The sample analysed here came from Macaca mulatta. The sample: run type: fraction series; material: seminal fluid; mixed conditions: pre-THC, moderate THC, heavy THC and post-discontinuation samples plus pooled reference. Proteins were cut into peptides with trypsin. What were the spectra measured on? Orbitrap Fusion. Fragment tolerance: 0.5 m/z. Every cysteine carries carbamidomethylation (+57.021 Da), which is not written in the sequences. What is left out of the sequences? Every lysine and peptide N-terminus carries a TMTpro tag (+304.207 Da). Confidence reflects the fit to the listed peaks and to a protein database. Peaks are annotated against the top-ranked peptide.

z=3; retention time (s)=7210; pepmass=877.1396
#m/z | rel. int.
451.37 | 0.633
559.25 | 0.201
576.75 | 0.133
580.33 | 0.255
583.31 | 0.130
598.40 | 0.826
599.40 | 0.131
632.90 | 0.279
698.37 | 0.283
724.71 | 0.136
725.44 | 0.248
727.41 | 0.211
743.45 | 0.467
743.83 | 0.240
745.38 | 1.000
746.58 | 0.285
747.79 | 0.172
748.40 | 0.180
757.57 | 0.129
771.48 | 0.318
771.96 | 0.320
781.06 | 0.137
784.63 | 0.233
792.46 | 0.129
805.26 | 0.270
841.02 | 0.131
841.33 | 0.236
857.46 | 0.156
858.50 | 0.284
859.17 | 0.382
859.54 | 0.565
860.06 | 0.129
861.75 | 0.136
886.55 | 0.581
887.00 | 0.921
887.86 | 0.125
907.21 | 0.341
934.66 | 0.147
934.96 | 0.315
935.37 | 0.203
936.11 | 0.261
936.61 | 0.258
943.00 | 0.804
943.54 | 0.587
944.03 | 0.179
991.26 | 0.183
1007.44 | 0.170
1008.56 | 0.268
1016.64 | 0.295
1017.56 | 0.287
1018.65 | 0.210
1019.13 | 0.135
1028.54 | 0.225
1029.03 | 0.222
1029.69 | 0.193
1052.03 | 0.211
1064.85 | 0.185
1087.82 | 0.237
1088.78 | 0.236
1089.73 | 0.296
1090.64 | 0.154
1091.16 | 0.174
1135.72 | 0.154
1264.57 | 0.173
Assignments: 451.37 y1; 598.40 y2; 745.38 y3; 858.50 y4; 1135.72 y6; 583.31 b8²⁺; 1264.57 b9; 632.90 b9²⁺; 698.37 b10²⁺; 886.55 b13²⁺; 943.00 b14²⁺; 1016.64 b15²⁺; 580.33 y2-H2O; 727.41 y3-H2O; 599.40 y2 M+1; 746.58 y3 M+1
ID: NLDSNAVM[Oxidation]VMVNYIFFK (probable)
Precursor error: +1.1 ppm
Intensity explained: 35%
Backbone bonds with an ion: 8 of 16
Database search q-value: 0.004
Observed mass: 2628.397 Da